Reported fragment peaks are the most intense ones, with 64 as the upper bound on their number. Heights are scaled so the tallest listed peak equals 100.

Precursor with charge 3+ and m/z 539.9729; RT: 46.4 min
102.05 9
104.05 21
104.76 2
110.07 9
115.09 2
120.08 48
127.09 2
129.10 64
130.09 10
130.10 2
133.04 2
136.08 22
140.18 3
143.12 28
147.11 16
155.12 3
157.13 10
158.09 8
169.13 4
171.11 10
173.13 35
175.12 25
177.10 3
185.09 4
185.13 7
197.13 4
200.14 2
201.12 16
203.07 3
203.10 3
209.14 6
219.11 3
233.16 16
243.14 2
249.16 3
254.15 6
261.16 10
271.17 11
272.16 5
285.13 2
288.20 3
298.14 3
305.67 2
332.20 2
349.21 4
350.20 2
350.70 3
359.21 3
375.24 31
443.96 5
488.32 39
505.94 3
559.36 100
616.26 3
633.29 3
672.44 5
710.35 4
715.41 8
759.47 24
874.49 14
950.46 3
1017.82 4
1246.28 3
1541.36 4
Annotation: 175.12 (y1), 288.20 (y2), 375.24 (y3), 488.32 (y4), 559.36 (y5), 672.44 (y6), 759.47 (y7), 158.09 (y1-17), 271.17 (y2-17), 254.15 (internal-SIA-18), 272.16 (internal-SIA), 102.05 (Imm-E), 104.05 (Imm-M)
Putative IDs: {"MKKNELDSIALSIR": "98%"}
Modified residues: none
Mass error: +3.0 ppm
Intensity explained: 40%
Bonds covered: 7 of 13
Source protein: Transketolase (tkt, A0A0B7GWP7)
Order not fixed by the main ion series: M1-D7

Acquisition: Conditions of this sample: material: cell pellet. enzyme=trypsin. Source instrument: Q Exactive.